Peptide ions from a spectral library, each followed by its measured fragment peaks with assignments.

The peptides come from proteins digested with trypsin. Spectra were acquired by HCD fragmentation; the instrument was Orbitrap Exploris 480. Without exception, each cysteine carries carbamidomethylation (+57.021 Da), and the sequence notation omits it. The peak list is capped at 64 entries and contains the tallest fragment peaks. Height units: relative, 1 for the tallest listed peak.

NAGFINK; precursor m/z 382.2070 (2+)
Mz = 101.07 | rel = 0.04
Mz = 105.07 | rel = 0.09
Mz = 110.07 | rel = 0.04
Mz = 120.08 | rel = 1.00 | ann = F immonium
Mz = 129.07 | rel = 0.03
Mz = 129.10 | rel = 0.17 | ann = y1-H2O
Mz = 130.09 | rel = 0.06 | ann = y1-NH3
Mz = 131.08 | rel = 0.02
Mz = 141.07 | rel = 0.05
Mz = 147.11 | rel = 0.12 | ann = y1
Mz = 157.13 | rel = 0.21
Mz = 158.09 | rel = 0.12 | ann = a2
Mz = 172.07 | rel = 0.03
Mz = 173.13 | rel = 0.03
Mz = 175.12 | rel = 0.05
Mz = 177.10 | rel = 0.02
Mz = 181.06 | rel = 0.02
Mz = 185.13 | rel = 0.08
Mz = 186.09 | rel = 0.05 | ann = b2
Mz = 186.12 | rel = 0.03
Mz = 187.14 | rel = 0.04
Mz = 191.12 | rel = 0.10
Mz = 197.13 | rel = 0.04
Mz = 216.10 | rel = 0.06
Mz = 218.15 | rel = 0.09
Mz = 219.11 | rel = 0.06
Mz = 223.00 | rel = 0.06
Mz = 226.12 | rel = 0.04
Mz = 233.16 | rel = 0.17
Mz = 243.11 | rel = 0.03 | ann = b3
Mz = 261.16 | rel = 0.11 | ann = y2
Mz = 270.65 | rel = 0.02
Mz = 275.21 | rel = 0.03
Mz = 286.12 | rel = 0.03
Mz = 288.20 | rel = 0.03
Mz = 294.15 | rel = 0.02
Mz = 312.18 | rel = 0.04
Mz = 317.22 | rel = 0.02
Mz = 330.18 | rel = 0.03
Mz = 353.16 | rel = 0.03
Mz = 365.18 | rel = 0.07
Mz = 374.24 | rel = 0.04 | ann = y3
Mz = 390.70 | rel = 0.05
Mz = 395.20 | rel = 0.03
Mz = 402.23 | rel = 0.05
Mz = 416.21 | rel = 0.02
Mz = 441.22 | rel = 0.05
Mz = 442.73 | rel = 0.04
Mz = 444.25 | rel = 0.09
Mz = 452.22 | rel = 0.03
Mz = 454.28 | rel = 0.03
Mz = 466.23 | rel = 0.07
Mz = 515.32 | rel = 0.07
Mz = 545.29 | rel = 0.08
Mz = 549.28 | rel = 0.03
Mz = 578.33 | rel = 0.09 | ann = y5
Mz = 579.32 | rel = 0.09
Mz = 598.32 | rel = 0.04
Mz = 616.33 | rel = 0.04
Mz = 649.37 | rel = 0.03 | ann = y6
Mz = 659.35 | rel = 0.03
Mz = 669.37 | rel = 0.11
Mz = 730.44 | rel = 0.03
Mz = 780.40 | rel = 0.03
Estimated probability: 99%

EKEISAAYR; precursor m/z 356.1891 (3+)
Mz = 102.05 | rel = 0.03 | ann = a1
Mz = 107.05 | rel = 0.01
Mz = 110.07 | rel = 0.01
Mz = 112.09 | rel = 0.01 | ann = R-NH3 immonium
Mz = 115.09 | rel = 0.02 | ann = internal-AA-CO
Mz = 119.05 | rel = 0.03
Mz = 120.08 | rel = 0.06
Mz = 129.07 | rel = 0.01
Mz = 129.10 | rel = 0.05
Mz = 131.08 | rel = 0.03 | ann = internal-SA-CO
Mz = 136.08 | rel = 0.89 | ann = Y immonium
Mz = 143.08 | rel = 0.01 | ann = internal-AA
Mz = 147.04 | rel = 0.03
Mz = 158.09 | rel = 0.03 | ann = y1-NH3
Mz = 159.08 | rel = 0.02 | ann = internal-SA
Mz = 175.12 | rel = 0.17 | ann = y1
Mz = 197.13 | rel = 0.01
Mz = 198.11 | rel = 0.02
Mz = 205.11 | rel = 0.03 | ann = y3^2
Mz = 207.11 | rel = 0.02
Mz = 218.63 | rel = 0.02
Mz = 222.12 | rel = 0.01
Mz = 227.64 | rel = 0.08
Mz = 230.11 | rel = 0.01
Mz = 240.13 | rel = 0.05 | ann = b2-H2O
Mz = 240.63 | rel = 0.01 | ann = y4^2
Mz = 248.64 | rel = 0.01
Mz = 254.16 | rel = 0.01
Mz = 255.14 | rel = 0.03
Mz = 258.14 | rel = 0.02 | ann = b2
Mz = 262.15 | rel = 0.01
Mz = 267.15 | rel = 0.02
Mz = 271.15 | rel = 0.01
Mz = 272.17 | rel = 1.00
Mz = 276.14 | rel = 0.02
Mz = 285.15 | rel = 0.03 | ann = b5-H2O^2
Mz = 297.67 | rel = 0.02
Mz = 299.14 | rel = 0.21
Mz = 309.16 | rel = 0.01
Mz = 321.16 | rel = 0.04 | ann = y2-NH3
Mz = 327.13 | rel = 0.02
Mz = 327.17 | rel = 0.01
Mz = 338.18 | rel = 0.18 | ann = y2
Mz = 351.17 | rel = 0.04
Mz = 369.18 | rel = 0.06 | ann = b3-H2O
Mz = 386.20 | rel = 0.03
Mz = 387.20 | rel = 0.05
Mz = 392.19 | rel = 0.01 | ann = y3-NH3
Mz = 409.22 | rel = 0.32 | ann = y3
Mz = 421.17 | rel = 0.01
Mz = 438.20 | rel = 0.03
Mz = 442.16 | rel = 0.03
Mz = 454.27 | rel = 0.01
Mz = 456.21 | rel = 0.03
Mz = 474.22 | rel = 0.01
Mz = 480.26 | rel = 0.21 | ann = y4
Mz = 527.25 | rel = 0.01
Mz = 549.28 | rel = 0.03 | ann = y5-H2O
Mz = 550.26 | rel = 0.10 | ann = y5-NH3
Mz = 551.28 | rel = 0.01
Mz = 567.29 | rel = 0.07 | ann = y5
Mz = 569.29 | rel = 0.03 | ann = b5-H2O
Mz = 581.28 | rel = 0.02
Mz = 645.28 | rel = 0.02
Estimated probability: 99%